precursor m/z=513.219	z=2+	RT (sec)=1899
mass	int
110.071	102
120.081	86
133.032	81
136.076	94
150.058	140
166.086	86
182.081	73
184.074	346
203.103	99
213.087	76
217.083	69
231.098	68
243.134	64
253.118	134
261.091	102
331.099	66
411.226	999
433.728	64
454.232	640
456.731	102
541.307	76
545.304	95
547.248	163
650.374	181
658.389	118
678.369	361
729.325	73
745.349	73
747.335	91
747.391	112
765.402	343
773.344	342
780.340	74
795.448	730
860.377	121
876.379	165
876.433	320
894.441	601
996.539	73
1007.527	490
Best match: KEQEMTEM (confidence 90%)
Modifications: none
Chemical formula: C40H68N10O17S2
Explained intensity: 7%
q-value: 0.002
Taxon: Homo sapiens
Precursor neutral mass: 1024.423 Da
Identified fragments: 876.379 (b7+), 150.058 (y1+), 261.091 (y2-H2O+), 747.335 (b6+), 729.325 (b6-H2O+)
Further peaks fit a co-eluting peptide: TEHIRQEL [z=2] - 231.098 (b2+), 545.304 (y4+), 658.389 (y5+), 765.402 (b6+), 795.448 (y6+), 894.441 (b7+)

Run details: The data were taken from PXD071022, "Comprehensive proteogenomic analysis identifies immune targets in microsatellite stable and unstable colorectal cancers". Sample species: Homo sapiens. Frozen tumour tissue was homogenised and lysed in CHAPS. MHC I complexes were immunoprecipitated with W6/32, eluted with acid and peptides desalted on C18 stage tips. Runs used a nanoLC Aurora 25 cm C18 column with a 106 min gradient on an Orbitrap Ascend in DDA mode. The sample: material: primary tumor tissue (large intestine); clinical group: colorectal adenocarcinoma; extract: HLA class I peptides (W6/32 immunoprecipitation). Was there a digestion step? No, the peptides were measured without protease treatment. Instrument of acquisition: Orbitrap Ascend.